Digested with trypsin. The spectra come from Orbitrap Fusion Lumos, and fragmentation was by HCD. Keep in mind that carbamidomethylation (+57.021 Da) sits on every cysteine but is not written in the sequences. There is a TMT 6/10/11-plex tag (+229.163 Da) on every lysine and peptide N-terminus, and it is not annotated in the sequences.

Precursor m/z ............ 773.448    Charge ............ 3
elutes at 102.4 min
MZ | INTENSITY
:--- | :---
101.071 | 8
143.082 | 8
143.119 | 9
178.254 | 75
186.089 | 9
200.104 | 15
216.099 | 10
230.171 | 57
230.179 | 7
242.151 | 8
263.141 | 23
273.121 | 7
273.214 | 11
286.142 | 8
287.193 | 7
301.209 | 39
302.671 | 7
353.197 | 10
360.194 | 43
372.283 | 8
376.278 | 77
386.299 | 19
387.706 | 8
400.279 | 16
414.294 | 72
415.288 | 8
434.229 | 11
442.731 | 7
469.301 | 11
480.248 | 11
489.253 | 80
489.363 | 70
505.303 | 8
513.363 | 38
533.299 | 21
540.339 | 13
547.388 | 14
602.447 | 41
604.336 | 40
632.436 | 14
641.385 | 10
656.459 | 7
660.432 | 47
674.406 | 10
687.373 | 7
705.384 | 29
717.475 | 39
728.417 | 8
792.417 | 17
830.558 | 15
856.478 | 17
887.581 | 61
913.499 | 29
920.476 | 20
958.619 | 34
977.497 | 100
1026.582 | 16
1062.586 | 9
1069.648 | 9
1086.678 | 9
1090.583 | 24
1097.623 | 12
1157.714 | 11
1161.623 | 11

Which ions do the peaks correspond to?
immonium Q 101.071
internal AA 143.082
internal QG 186.089
internal AQ 200.104
internal SQ 216.099
intact tag 230.171
internal GLA 242.151
internal SQG 273.121
internal GLD 286.142
b1 287.193
y1 376.278
b2 434.229
b3-64 469.301
y2 489.363
a3 505.303
b3 533.299
b4-64 540.339
y3 602.447
b4 604.336
b5-64 641.385
b5-18 687.373
b5 705.384
y4 717.475
b6-64 728.417
b6 792.417
y5 830.558
b7-64 856.478
y6 887.581
b8-64 913.499
b7 920.476
y7 958.619
b8 977.497
b9-64 1026.582
a9 1062.586
y8-17 1069.648
y8 1086.678
b9 1090.583
b10-64 1097.623
y9 1157.714
b10 1161.623

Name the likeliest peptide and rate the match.
GM[Oxidation]VATSQGLAAQAGLDILK (prob. 99%)

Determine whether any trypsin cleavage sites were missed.
Missed cleavages: none.

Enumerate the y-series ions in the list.
y1, y2, y3, y4, y5, y6, y7, y8 and y9.

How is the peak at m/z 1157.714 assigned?
The ion at m/z 1157.714 is y9, corresponding to the last 9 residues (AQAGLDILK), charge 1+.